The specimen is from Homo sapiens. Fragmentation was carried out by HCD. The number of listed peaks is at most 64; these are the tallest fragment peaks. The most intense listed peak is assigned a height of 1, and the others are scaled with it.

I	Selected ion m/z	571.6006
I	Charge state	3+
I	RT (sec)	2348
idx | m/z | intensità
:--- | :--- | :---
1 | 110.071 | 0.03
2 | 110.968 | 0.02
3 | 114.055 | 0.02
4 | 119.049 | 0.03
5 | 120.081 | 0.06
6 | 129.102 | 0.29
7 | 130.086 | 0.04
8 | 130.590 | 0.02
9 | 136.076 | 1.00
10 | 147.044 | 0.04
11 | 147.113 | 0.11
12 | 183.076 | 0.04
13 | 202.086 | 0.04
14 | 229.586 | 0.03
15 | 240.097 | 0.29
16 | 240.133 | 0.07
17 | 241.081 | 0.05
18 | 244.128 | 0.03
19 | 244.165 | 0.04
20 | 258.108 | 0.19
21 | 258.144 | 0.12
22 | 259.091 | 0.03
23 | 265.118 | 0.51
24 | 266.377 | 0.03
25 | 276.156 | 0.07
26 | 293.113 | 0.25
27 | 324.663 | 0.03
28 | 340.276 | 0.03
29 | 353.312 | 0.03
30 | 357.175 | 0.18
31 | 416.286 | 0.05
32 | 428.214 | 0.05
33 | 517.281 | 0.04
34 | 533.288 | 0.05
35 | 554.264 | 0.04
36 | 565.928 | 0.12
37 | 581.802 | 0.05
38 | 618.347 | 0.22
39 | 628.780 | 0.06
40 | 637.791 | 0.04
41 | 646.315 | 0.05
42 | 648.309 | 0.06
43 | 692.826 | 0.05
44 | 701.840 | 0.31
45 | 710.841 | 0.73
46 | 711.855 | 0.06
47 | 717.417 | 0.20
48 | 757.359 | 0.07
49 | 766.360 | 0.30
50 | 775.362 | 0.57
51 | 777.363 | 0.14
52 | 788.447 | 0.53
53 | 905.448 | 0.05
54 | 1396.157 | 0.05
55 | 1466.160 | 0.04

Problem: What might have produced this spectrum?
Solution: YEEEEKKEDKEEK
Match probability: 99%

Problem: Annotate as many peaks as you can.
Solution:
136.076 Imm-Y
710.841 y11^2+
775.362 y12^2+
265.118 a2
701.840 y11-18^2+
766.360 y12-18^2+
129.102 y1-18
293.113 b2
777.363 y6
258.144 y2-18
565.928 precursor-17^3+
147.113 y1
276.156 y2
648.309 y5
533.288 y4
646.315 y10^2+
581.802 y9^2+
241.081 internal EE-18
905.448 y7
517.281 y8^2+
130.086 y1-17
324.663 y5^2+
259.091 internal EE
244.128 internal DK

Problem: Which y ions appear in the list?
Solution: y1, y2, y4, y5, y6, y7, y8, y9, y10, y11 and y12.

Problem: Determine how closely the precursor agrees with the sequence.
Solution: Calc. m/z 571.6002, error +0.7 ppm.